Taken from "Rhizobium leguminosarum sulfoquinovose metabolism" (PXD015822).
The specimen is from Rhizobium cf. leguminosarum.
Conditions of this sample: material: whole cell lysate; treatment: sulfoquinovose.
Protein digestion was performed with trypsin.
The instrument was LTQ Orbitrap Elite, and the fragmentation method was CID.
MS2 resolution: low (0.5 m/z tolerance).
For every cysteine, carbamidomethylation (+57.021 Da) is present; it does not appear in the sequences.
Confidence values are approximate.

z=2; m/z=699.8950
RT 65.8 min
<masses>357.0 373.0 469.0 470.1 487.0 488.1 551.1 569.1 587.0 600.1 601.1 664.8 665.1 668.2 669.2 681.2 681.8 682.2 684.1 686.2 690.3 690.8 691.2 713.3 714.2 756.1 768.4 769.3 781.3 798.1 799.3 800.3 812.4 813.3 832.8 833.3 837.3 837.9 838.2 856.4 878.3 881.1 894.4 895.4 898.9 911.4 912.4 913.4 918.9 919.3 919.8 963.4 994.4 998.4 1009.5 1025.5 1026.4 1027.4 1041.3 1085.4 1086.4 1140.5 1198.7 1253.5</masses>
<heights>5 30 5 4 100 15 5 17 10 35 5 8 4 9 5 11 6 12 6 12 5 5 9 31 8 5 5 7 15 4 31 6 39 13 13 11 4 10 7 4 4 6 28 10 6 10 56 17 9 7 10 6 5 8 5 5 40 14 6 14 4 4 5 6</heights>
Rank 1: AEISSVVLLNPEK
Estimated confidence: confident
Alternatives: none
Theoretical neutral mass: 1397.7766 Da | Matched intensity: 74% | Cleavages seen: 10 of 12 | Order not shown by the fragments: P11-K13
Interpreted peaks:
357.0	y6^2
373.0	y3
469.0	y4-H2O
487.0	y4
488.1	b5
569.1	b6-H2O
587.0	b6
600.1	y5
601.1	y5+i
664.8	y12^2
668.2	b7-H2O
669.2	b7-H2O+i
686.2	b7
690.8	parent-H2O^2
713.3	y6
714.2	y6+i
781.3	b8-H2O
799.3	b8
800.3	b8+i
812.4	y7
813.3	y7+i
894.4	b9-H2O or y8-NH3
911.4	y8
912.4	b9
913.4	b9+i
998.4	y9
1009.5	b10-NH3
1026.4	b10
1027.4	b10+i
1085.4	y10
1086.4	y10+i
1198.7	y11